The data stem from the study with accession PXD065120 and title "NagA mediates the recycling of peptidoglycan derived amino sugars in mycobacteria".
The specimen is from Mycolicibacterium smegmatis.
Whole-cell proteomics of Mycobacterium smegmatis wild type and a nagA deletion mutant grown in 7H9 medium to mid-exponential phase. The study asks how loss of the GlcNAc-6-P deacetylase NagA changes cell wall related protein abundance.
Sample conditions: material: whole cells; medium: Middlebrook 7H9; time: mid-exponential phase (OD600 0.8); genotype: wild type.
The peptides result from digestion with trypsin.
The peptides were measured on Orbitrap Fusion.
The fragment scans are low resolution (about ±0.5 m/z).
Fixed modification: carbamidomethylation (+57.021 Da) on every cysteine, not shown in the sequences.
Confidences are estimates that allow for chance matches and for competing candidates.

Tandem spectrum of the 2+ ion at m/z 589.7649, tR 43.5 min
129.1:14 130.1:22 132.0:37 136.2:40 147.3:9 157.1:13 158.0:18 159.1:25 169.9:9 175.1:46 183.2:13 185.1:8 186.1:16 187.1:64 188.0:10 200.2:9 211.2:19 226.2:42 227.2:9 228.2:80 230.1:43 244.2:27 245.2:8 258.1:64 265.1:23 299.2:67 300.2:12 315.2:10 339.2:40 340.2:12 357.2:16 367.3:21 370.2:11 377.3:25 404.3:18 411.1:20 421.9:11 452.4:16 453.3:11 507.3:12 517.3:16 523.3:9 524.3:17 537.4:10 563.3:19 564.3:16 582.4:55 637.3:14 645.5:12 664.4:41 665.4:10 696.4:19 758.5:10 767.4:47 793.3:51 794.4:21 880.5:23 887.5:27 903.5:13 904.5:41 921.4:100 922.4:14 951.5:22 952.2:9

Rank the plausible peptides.
AWQETWSDR - confident, 99%

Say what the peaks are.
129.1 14 unassigned
130.1 22 unassigned
132.0 37 unassigned
136.2 40 unassigned
147.3 9 unassigned
157.1 13 y1-H2O
158.0 18 unassigned
159.1 25 W immonium
169.9 9 unassigned
175.1 46 y1
183.2 13 unassigned
185.1 8 unassigned
186.1 16 unassigned
187.1 64 unassigned
188.0 10 unassigned
200.2 9 unassigned
211.2 19 unassigned
226.2 42 unassigned
227.2 9 unassigned
228.2 80 unassigned
230.1 43 a2
244.2 27 unassigned
245.2 8 unassigned
258.1 64 b2
265.1 23 unassigned
299.2 67 unassigned
300.2 12 unassigned
315.2 10 unassigned
339.2 40 unassigned
340.2 12 unassigned
357.2 16 unassigned
367.3 21 unassigned
370.2 11 unassigned
377.3 25 y3
404.3 18 unassigned
411.1 20 unassigned
421.9 11 unassigned
452.4 16 unassigned
453.3 11 unassigned
507.3 12 unassigned
517.3 16 unassigned
523.3 9 unassigned
524.3 17 unassigned
537.4 10 unassigned
563.3 19 y4
564.3 16 unassigned
582.4 55 unassigned
637.3 14 unassigned
645.5 12 unassigned
664.4 41 y5
665.4 10 y5 iso1
696.4 19 unassigned
758.5 10 unassigned
767.4 47 unassigned
793.3 51 y6
794.4 21 y6 iso1
880.5 23 unassigned
887.5 27 unassigned
903.5 13 unassigned
904.5 41 unassigned
921.4 100 y7
922.4 14 y7 iso1
951.5 22 unassigned
952.2 9 unassigned

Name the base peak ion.
You are looking at y7 at m/z 921.4, which corresponds to the last 7 residues (QETWSDR), charge 1+.

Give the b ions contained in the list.
b2.

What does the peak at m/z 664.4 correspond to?
The signal at m/z 664.4 corresponds to y5, namely the last 5 residues (TWSDR), charge 1+.

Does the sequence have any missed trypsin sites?
No missed sites.